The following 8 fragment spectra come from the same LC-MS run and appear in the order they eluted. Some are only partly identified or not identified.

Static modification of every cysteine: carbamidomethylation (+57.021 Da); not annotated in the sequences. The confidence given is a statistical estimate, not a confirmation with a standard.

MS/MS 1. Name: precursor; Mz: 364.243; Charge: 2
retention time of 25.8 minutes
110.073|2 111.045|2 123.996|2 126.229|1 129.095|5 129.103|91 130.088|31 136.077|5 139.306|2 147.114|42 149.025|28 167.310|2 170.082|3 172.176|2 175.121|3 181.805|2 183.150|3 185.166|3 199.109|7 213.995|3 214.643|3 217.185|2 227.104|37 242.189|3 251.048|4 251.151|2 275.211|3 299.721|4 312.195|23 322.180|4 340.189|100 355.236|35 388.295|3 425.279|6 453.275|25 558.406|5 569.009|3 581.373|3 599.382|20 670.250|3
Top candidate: KPNLKK
Conf.: 0.60
Runners-up: KPNIKK [0.25]
Marked peaks for the first candidate:
ion	m/z
y1-H2O	129.103
y1-NH3	130.088
y1	147.114
y2	275.211
prec-H2O(2+)	355.236
y3	388.295
b4	453.275
b5	581.373
y5	599.382

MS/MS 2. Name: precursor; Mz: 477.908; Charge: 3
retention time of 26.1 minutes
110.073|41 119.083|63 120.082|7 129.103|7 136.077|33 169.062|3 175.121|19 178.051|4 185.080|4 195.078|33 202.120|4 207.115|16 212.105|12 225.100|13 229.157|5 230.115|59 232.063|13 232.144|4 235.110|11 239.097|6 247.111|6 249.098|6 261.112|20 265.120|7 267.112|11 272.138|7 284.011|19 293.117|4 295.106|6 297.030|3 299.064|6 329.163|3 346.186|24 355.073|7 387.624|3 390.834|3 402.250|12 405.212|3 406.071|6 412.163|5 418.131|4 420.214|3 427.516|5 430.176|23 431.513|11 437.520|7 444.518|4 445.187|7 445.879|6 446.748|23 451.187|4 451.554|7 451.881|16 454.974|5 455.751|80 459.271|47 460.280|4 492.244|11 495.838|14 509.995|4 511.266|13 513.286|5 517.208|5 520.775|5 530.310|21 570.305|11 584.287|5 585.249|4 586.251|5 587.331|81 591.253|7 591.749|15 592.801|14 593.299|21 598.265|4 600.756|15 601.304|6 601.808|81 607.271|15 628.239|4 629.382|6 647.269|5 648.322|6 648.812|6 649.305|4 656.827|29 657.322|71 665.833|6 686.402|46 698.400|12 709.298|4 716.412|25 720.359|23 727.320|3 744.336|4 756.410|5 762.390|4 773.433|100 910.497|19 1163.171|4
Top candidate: TQYEHSVQINRG
Conf.: 0.99
Runners-up: none
Calculated monoisotopic mass: 1430.6902 Da
Residues whose order the peaks leave open: Y3-E4, R11-G12
Marked peaks:
ion	m/z
imm H	110.073
imm Y	136.077
a2	202.120
b2-H2O	212.105
internal HS	225.100
b2	230.115
y2	232.144
internal EH-H2O	249.098
internal YE-CO	265.120
internal EH	267.112
internal YE	293.117
y3-NH3	329.163
y3	346.186
internal YEH-H2O	412.163
internal YEH	430.176
y8-H2O(2+)	446.748
y8(2+)	455.751
y4	459.271
y9-H2O(2+)	511.266
internal YEHS	517.208
y5-NH3	570.305
y5	587.331
y10-H2O(2+)	592.801
y10(2+)	601.808
y11-H2O(2+)	656.827
y11-NH3(2+)	657.322
y11(2+)	665.833
y6	686.402
y7-NH3	756.410
y7	773.433
y8	910.497

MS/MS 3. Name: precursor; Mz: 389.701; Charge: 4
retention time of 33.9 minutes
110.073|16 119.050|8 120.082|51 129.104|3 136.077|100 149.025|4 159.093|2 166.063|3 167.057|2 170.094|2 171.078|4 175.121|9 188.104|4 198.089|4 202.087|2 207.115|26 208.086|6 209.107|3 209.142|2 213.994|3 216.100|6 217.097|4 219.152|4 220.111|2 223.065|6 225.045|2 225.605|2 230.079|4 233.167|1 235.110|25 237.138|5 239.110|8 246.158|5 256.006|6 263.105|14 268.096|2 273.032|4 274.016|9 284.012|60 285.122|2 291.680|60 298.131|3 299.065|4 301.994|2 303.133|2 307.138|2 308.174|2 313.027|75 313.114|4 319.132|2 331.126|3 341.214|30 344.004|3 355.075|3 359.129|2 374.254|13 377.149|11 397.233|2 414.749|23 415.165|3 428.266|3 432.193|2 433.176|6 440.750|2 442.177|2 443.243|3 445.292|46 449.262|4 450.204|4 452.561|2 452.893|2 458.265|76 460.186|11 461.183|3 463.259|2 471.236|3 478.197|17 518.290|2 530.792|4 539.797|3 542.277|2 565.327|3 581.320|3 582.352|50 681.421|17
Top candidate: FDNTYSFVHAKKV
Conf.: 0.65
Runners-up: anything else [0.35]
Marked peaks:
ion	m/z
imm H	110.073
imm F	120.082
imm Y	136.077
a2	235.110
b2	263.105
internal VHA	308.174
internal DNT	331.126
b3	377.149
a4	450.204
b4-H2O	460.186
internal SFVH	471.236
b4	478.197

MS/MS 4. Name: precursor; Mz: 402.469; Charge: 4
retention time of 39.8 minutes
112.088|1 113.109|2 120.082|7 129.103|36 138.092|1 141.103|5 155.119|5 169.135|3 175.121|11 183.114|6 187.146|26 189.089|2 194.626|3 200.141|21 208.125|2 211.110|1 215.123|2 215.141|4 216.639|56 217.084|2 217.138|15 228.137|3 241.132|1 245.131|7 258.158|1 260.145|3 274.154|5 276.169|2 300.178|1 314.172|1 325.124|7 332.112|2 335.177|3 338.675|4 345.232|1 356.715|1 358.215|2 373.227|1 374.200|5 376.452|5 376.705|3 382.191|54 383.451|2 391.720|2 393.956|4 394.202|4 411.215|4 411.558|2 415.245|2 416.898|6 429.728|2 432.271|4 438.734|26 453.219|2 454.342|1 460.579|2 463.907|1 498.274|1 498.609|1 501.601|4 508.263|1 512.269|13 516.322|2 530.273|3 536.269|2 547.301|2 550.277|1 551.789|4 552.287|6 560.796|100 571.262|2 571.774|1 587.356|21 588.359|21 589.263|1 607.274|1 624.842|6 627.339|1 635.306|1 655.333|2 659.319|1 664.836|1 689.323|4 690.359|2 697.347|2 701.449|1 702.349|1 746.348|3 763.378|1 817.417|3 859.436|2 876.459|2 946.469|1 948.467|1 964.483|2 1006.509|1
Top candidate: NLMKPFLSEDTRR
Conf.: 0.99
Runners-up: none
Calculated monoisotopic mass: 1605.8297 Da
Residues whose order the peaks leave open: T11-R12
Marked peaks:
ion	m/z
imm R-NH3	112.088
imm F	120.082
y1	175.121
internal SE-CO	189.089
a2	200.141
y3-NH3(2+)	208.125
b2-NH3	211.110
y3(2+)	216.639
internal SE	217.084
b2	228.137
internal PF	245.131
internal TR	258.158
internal MK	260.145
y4(2+)	274.154
internal SED	332.112
y5(2+)	338.675
internal PFL	358.215
internal LMK	373.227
y9(3+)	374.200
y6(2+)	382.191
y3-NH3	415.245
y10(3+)	416.898
y7-H2O(2+)	429.728
y3	432.271
y7(2+)	438.734
y11(3+)	460.579
y12(3+)	498.274
y12(3+)+i	498.609
y8(2+)	512.269
y4-NH3	530.273
y4	547.301
y9-H2O(2+)	551.789
y9-NH3(2+)	552.287
y9(2+)	560.796
y10(2+)	624.842
y5-NH3	659.319
internal PFLSED	689.323
y11(2+)	690.359
y6-NH3	746.348
y6	763.378
y7-NH3	859.436
y7	876.459
y8-NH3	1006.509

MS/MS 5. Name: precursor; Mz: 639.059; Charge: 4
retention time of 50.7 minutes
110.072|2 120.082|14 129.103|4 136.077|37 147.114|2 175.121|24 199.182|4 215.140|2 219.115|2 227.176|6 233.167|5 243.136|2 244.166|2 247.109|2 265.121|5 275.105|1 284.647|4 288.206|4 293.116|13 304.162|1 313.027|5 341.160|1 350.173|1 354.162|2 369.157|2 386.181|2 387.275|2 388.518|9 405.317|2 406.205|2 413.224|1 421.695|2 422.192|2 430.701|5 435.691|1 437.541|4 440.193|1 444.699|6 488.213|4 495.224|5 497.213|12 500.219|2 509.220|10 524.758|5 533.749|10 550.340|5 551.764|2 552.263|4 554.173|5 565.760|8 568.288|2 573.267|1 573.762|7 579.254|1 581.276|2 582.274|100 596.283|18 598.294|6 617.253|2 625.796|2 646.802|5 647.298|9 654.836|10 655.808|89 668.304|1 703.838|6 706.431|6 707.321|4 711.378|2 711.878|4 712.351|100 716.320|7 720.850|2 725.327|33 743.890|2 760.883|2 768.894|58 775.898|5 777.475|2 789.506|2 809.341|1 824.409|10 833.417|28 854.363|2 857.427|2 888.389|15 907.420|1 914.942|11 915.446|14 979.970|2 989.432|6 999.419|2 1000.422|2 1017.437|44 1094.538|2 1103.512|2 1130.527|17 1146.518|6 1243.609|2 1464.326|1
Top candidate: GSSHQVEYEILFPGCVLRWQF as its M+1 isotope
Conf.: 0.75
Runners-up: GSSHQVEYEILFPGCVLRWQ(+0.98)F [0.10]
The 1 Da shift has two readings: isotope or deamidation.
Marked peaks for the first candidate:
ion	m/z
imm H	110.072
imm F	120.082
imm Y	136.077
a4	341.160
b7-H2O(2+)	354.162
b4	369.157
b8-H2O(2+)	435.691
internal SSHQ	440.193
b8(2+)	444.699
b5	497.213
b9-H2O(2+)	500.219
b9(2+)	509.220
y8-NH3(2+)	524.758
b10(2+)	565.760
a6	568.288
b6-NH3	579.254
b6	596.283
b7-H2O	707.321
y11(2+)	711.878
b7	725.327
b8	888.389
b9-H2O	999.419
b9-NH3	1000.422
b9	1017.437
b10	1130.527
b11	1243.609

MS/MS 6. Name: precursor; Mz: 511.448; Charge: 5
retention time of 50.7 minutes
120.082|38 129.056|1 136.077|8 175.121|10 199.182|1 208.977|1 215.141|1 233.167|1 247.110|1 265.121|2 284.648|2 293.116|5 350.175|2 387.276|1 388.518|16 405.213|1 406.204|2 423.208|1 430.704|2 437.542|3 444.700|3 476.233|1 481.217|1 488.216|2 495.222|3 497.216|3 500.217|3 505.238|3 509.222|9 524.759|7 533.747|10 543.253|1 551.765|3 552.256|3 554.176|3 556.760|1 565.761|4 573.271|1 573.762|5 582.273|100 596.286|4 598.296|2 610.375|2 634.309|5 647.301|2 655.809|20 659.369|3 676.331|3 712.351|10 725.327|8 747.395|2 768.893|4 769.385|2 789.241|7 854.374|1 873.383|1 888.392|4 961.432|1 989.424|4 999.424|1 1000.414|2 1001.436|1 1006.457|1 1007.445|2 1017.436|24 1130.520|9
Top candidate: GSSHQVEYEILFPGCVLRWQ(+0.98)F
Conf.: 0.45
Runners-up: GSSHQVEYEILFPGCVLRWQF as its M+1 isotope [0.45]
The 1 Da shift has two readings: isotope or deamidation.
Marked peaks for the first candidate:
ion	m/z
imm F	120.082
imm Y	136.077
internal EY-CO	265.121
internal EY	293.116
internal YEI	406.204
b8(2+)	444.700
y3	481.217
b5	497.216
b9-H2O(2+)	500.217
b9(2+)	509.222
b10-H2O(2+)	556.760
b10(2+)	565.761
b6	596.286
y10-NH3(2+)	647.301
b7	725.327
b8	888.392
b9-H2O	999.424
b9-NH3	1000.414
b9	1017.436
b10	1130.520

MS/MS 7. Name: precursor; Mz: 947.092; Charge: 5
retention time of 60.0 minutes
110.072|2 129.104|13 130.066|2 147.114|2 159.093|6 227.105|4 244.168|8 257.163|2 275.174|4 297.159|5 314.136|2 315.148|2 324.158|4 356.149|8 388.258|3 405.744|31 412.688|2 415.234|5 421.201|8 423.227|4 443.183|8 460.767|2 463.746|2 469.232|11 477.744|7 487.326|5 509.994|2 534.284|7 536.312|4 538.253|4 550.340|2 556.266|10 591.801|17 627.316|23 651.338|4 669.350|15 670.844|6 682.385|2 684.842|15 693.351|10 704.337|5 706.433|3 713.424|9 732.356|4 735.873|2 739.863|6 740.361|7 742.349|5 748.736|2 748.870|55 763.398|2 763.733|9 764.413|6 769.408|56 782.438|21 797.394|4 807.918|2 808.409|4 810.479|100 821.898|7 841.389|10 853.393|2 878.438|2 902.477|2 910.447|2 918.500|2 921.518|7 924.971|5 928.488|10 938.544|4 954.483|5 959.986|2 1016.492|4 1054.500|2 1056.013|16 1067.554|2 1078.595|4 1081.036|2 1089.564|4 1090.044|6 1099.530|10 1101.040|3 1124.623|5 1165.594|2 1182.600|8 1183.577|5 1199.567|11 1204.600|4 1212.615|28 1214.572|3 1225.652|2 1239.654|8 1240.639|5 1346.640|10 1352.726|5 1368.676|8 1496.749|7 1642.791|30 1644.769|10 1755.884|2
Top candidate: RNFDLQKSEALLRKYMEFRKTMDIDHILDWQPPEVIQK
Conf.: 0.90
Runners-up: none
Calculated monoisotopic mass: 4730.4465 Da
Residues whose order the peaks leave open: R1-R19, T21-I27, P33-E34
Marked peaks:
ion	m/z
imm H	110.072
y1-H2O	129.104
y1	147.114
imm W	159.093
y4(2+)	244.168
y2-H2O	257.163
y2	275.174
internal PPE	324.158
y3	388.258
y7(2+)	405.744
internal PPEV	423.227
y8-H2O(2+)	460.767
y4	487.326
internal PPEVI	536.312
y6	713.424
y19(3+)	769.408
y7	810.479
y8-NH3	921.518
y8	938.544
y18-NH3(2+)	1081.036
y18(2+)	1089.564
y9	1124.623
y10	1239.654
y11	1352.726

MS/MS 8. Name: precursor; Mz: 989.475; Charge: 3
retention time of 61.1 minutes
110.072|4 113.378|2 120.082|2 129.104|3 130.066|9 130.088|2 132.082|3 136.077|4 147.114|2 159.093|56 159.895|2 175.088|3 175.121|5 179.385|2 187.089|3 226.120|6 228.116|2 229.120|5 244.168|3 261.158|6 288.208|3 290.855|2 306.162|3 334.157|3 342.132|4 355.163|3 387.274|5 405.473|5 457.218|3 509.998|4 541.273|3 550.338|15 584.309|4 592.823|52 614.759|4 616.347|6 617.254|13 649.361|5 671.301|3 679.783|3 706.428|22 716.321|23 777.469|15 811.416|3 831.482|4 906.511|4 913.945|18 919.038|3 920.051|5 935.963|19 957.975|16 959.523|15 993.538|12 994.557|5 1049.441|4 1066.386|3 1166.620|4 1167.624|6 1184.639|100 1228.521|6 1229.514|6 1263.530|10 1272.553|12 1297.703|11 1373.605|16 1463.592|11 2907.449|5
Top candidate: SQRYNAHMVPEDGNLTCSEAGVYVLR
Conf.: 0.90
Runners-up: none
Calculated monoisotopic mass: 2965.3811 Da
Residues whose order the peaks leave open: S1-C17, G21-V22
Marked peaks:
ion	m/z
imm H	110.072
imm Y	136.077
y1	175.121
y2	288.208
y3	387.274
y4	550.338
y6	706.428
y7	777.469
y8	906.511
y9	993.538

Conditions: The sample material stems from Homo sapiens. Which fragmentation method? HCD.